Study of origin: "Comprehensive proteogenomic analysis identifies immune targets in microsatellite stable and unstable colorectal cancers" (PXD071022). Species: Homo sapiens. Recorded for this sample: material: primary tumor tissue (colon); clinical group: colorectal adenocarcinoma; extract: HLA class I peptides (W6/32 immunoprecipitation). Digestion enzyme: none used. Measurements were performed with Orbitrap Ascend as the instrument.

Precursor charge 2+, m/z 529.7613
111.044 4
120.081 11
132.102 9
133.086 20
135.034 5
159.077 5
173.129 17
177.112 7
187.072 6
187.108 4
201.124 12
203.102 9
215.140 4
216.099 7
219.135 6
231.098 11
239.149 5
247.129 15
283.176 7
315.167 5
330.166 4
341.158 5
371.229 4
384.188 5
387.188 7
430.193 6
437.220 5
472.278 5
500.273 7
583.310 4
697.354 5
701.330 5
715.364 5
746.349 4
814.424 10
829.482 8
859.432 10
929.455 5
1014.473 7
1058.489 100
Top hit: GEEIVFHDL, 90%
PTMs: none
Matched intensity: 13%
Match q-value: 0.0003
Organism: Homo sapiens
Order not fixed by the main ion series: G1-E2, E3-F6
Interpreted peaks: 120.081 imm F; 132.102 y1; 159.077 a2; 187.072 b2; 247.129 y2; 384.188 y3